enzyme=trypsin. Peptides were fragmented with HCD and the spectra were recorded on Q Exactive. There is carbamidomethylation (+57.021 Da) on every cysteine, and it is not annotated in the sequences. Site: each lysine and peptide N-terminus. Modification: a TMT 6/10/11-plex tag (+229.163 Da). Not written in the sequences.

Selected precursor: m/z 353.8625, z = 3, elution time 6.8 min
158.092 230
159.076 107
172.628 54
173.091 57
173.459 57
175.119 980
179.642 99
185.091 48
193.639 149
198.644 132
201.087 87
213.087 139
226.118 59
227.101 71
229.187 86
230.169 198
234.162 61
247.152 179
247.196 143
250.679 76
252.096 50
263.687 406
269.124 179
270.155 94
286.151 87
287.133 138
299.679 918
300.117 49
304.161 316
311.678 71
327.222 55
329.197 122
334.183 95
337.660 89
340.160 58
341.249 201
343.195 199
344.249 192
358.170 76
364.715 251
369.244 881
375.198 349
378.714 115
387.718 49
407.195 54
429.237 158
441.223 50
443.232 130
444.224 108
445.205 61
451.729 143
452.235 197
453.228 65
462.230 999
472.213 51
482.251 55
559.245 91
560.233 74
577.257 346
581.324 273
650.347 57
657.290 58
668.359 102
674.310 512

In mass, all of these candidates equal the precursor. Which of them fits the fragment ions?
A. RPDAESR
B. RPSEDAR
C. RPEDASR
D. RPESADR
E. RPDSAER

RPDSAER, candidate E. Count the b and y ions that match: 8 for A, 6 for B, 6 for C, 6 for D and 12 for E.

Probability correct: 0.99
Fragment ions: 158.09: y(1)-NH3, 159.08: internal SA, 173.09: internal AE-CO, 175.12: y(1), 185.09: internal PD-CO, 193.64: b(1)^2, 201.09: internal AE, 213.09: internal PD, 230.17: intact tag, 286.15: y(2)-H2O, 287.13: y(2)-NH3, 299.68: b(3)^2, 300.12: internal PDS, 304.16: y(2), 337.66: y(6)^2, 343.20: b(4)^2, 358.17: y(3)-NH3, 375.20: y(3), 378.71: b(5)^2, 443.23: b(6)^2, 444.22: y(4)-H2O, 445.21: y(4)-NH3, 462.23: y(4), 559.25: y(5)-H2O, 560.23: y(5)-NH3, 577.26: y(5), 581.32: b(3)-NH3, 668.36: b(4)-NH3, 674.31: y(6)